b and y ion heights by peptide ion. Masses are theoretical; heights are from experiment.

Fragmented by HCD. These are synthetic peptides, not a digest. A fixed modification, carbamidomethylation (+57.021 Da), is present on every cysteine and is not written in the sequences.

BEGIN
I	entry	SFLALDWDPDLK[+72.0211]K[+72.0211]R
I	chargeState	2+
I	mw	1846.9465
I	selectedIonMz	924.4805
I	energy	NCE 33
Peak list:
175.119(27) y1
235.108(31) b2
348.192(35) b3
375.235(7) y2
419.229(19) b4
532.313(2) b5
575.351(4) y3
688.435(21) y4
900.515(100) y6
1015.542(24) y7
1201.621(22) y8
1316.648(30) y9
1429.732(17) y10
1500.769(11) y11
1613.853(2) y12
END

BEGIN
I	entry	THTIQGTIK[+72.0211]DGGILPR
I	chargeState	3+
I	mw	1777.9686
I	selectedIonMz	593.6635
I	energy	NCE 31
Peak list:
175.119(100) y1
193.132(1) y3²⁺
272.172(12) y2
291.156(4) b5²⁺
340.162(8) b3
385.256(9) y3
426.732(2) b8²⁺
464.267(9) y8²⁺
498.340(1) y4
520.809(1) y9²⁺
555.361(5) y5
571.332(1) y10²⁺
581.304(8) b5
584.304(9) b10²⁺
612.383(18) y6
641.325(1) b12²⁺
720.414(1) y13²⁺
727.410(31) y7
739.373(12) b7
754.409(1) b14²⁺
852.457(6) b8
927.526(13) y8
1040.610(1) y9
1224.622(1) b11
1281.643(1) b12
END

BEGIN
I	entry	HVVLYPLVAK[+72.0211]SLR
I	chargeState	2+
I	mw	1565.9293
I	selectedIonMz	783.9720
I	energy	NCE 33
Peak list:
175.119(46) y1
237.135(65) b2
336.203(26) b3
449.287(27) b4
612.350(15) b5
955.594(100) y8
1118.657(43) y9
1231.741(40) y10
1330.809(99) y11
1429.878(12) y12
END

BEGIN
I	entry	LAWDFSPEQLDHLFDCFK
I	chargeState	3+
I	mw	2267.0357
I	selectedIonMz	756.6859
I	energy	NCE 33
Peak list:
147.113(68) y1
185.128(48) b2
285.123(100) y4²⁺
294.181(32) y2
454.212(21) y3
569.239(23) y4
716.307(38) y5
774.861(90) y12²⁺
818.377(40) y13²⁺
829.391(23) y6
891.911(20) y14²⁺
966.450(35) y7
1081.477(23) y8
1194.561(29) y9
1548.715(22) y12
END

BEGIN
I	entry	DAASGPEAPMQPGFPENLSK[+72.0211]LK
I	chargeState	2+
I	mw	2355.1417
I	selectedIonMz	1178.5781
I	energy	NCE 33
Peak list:
147.113(14) y1
258.108(7) b3
260.197(8) y2
547.345(14) y4
628.257(9) b7
699.294(9) b8
1000.567(51) y8
1147.636(8) y9
1301.710(100) y11
1657.862(34) y14
END

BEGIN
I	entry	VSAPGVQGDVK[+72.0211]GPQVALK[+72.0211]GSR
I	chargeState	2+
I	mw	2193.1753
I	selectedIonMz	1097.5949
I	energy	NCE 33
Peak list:
175.119(10) y1
258.145(3) b3
262.151(5) y2
319.172(23) y3
355.198(3) b4
412.219(7) b5
511.287(6) b6
519.289(20) y4
632.373(15) y5
639.346(4) b7
696.367(3) b8
703.410(29) y6
802.478(5) y7
811.394(4) b9
910.463(9) b10
969.026(42) y18²⁺
1004.545(4) y19²⁺
1027.589(30) y9
1084.611(100) y10
1284.727(55) y11
1383.795(25) y12
1498.822(10) y13
1555.844(45) y14
1683.902(21) y15
END